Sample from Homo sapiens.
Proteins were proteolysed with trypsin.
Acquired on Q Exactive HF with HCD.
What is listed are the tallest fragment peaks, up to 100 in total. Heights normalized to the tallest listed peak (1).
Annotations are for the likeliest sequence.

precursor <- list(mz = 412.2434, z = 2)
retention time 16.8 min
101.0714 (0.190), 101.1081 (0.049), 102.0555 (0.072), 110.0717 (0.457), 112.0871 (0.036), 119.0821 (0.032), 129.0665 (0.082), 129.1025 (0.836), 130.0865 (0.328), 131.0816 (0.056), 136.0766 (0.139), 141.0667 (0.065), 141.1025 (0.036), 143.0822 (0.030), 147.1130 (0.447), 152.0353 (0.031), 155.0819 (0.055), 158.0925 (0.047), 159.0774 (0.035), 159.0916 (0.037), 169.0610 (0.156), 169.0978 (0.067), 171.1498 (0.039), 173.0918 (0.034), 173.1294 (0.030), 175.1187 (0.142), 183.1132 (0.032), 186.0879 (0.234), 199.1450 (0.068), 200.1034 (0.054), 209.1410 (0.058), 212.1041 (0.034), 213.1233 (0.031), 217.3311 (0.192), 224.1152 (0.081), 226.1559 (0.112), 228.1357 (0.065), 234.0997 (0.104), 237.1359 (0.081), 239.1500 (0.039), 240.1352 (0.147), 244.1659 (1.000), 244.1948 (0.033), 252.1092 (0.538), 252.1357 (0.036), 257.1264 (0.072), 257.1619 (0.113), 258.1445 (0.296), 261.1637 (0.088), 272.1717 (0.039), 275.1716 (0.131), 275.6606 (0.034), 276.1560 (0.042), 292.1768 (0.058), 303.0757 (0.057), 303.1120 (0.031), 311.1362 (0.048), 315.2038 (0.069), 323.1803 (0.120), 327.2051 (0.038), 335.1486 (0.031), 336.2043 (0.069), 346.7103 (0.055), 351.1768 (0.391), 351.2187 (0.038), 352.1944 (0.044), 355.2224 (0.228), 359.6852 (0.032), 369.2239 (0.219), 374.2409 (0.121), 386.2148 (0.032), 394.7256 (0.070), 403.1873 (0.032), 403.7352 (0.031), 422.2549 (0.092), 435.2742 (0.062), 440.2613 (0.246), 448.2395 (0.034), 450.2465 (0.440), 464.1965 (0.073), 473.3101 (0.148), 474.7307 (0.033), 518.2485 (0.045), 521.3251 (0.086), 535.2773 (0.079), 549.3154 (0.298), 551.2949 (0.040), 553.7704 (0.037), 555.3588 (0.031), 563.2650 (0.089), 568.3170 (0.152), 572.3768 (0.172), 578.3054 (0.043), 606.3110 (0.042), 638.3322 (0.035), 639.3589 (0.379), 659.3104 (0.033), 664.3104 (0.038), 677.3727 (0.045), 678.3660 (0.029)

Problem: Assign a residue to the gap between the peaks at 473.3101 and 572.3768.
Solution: The observed gap, 99.0667, agrees with the residue mass of valine (V), 99.0684.

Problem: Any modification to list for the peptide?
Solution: Modifications to report: none.

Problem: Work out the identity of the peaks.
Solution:
147.1130 → y1
275.1716 → y2
374.2409 → y3
473.3101 → y4
572.3768 → y5
355.2224 → y6++
252.1092 → b3
351.1768 → b4
450.2465 → b5
549.3154 → b6
677.3727 → b7
129.1025 → y1-H2O
130.0865 → y1-NH3
257.1619 → y2-H2O
258.1445 → y2-NH3
346.7103 → y6-NH3++
234.0997 → b3-H2O
224.1152 → a3
323.1803 → a4
422.2549 → a5
327.2051 → internal VVQ
336.2043 → internal HVV
435.2742 → internal HVVV
101.0714 → immonium Q
101.1081 → immonium K
110.0717 → immonium H

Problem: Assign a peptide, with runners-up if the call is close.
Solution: GGHVVVQK
Conf.: 99%
Probable second peptide in the scan: GQAQAPPR (2+), giving y1 175.1187, b2 186.0879, b3 257.1264, y2 272.1717, y3 369.2239, y4 440.2613, y5 568.3170, y6 639.3589